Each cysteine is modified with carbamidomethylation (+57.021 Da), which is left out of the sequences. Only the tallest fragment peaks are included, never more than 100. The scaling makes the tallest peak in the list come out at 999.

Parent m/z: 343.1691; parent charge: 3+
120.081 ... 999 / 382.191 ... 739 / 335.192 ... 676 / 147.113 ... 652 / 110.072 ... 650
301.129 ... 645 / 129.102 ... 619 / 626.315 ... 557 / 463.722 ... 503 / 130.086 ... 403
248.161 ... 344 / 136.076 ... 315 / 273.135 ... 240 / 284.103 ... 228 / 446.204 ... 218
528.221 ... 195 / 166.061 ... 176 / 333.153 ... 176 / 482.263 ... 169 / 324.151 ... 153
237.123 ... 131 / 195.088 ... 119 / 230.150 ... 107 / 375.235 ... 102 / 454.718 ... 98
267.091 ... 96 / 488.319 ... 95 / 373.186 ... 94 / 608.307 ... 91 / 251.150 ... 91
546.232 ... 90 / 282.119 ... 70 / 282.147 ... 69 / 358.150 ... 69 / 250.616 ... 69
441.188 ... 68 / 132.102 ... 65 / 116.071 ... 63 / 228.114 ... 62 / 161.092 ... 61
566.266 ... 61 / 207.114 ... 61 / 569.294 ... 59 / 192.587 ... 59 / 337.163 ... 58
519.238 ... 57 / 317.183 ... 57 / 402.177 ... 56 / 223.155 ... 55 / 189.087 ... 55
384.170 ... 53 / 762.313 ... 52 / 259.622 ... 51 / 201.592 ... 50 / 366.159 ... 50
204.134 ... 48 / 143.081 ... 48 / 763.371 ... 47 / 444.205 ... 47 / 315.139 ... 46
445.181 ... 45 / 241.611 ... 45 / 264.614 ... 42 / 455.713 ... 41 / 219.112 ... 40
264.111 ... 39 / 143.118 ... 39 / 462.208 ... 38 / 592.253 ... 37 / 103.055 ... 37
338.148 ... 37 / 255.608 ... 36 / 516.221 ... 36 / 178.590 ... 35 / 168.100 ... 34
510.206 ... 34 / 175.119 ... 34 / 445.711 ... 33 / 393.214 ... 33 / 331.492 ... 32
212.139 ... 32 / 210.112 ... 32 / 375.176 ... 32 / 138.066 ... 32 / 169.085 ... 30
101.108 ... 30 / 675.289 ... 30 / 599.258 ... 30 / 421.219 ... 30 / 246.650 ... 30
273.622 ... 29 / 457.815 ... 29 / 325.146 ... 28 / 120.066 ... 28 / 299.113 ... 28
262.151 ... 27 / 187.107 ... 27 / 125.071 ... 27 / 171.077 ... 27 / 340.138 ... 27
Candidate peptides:
* TYHGSFSTK, 0.99
Molecular formula: C46H66N12O15
Protein's organism: Homo sapiens
Order not shown by the fragments: none
Peak labels: 101.108 -> imm. K, 110.072 -> imm. H, 116.071 -> y2-NH3++, 120.081 -> imm. F, 129.102 -> y1-H2O, 130.086 -> y1-NH3, 136.076 -> imm. Y, 147.113 -> y1, 161.092 -> internal ST-CO, 168.100 -> y3++, 171.077 -> internal ST-H2O, 189.087 -> internal ST, 192.587 -> b3-H2O++, 195.088 -> internal HG, 201.592 -> b3++, 230.150 -> y2-H2O, 237.123 -> a2, 248.161 -> y2, 264.111 -> internal HGS-H2O, 264.614 -> b5-H2O++, 273.135 -> internal YH-CO, 273.622 -> b5++, 282.119 -> internal HGS, 301.129 -> internal YH, 317.183 -> y3-H2O, 335.192 -> y3, 337.163 -> parent-H2O+++, 338.148 -> b6-H2O++, 358.150 -> internal YHG, 373.186 -> y7-H2O++, 382.191 -> y7++, 384.170 -> b3-H2O, 402.177 -> b3, 441.188 -> b8++, 445.181 -> internal YHGS, 454.718 -> y8-H2O++, 463.722 -> y8++, 482.263 -> y4, 528.221 -> b5-H2O, 546.232 -> b5, 569.294 -> y5, 608.307 -> y6-H2O, 626.315 -> y6, 675.289 -> b6-H2O, 762.313 -> b7-H2O, 763.371 -> y7

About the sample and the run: Sample species: Homo sapiens. Conditions of this sample: material: cells; extract: HLA class I bound peptides (immunoprecipitation); method: Q Exactive. Fragment ions were generated by HCD.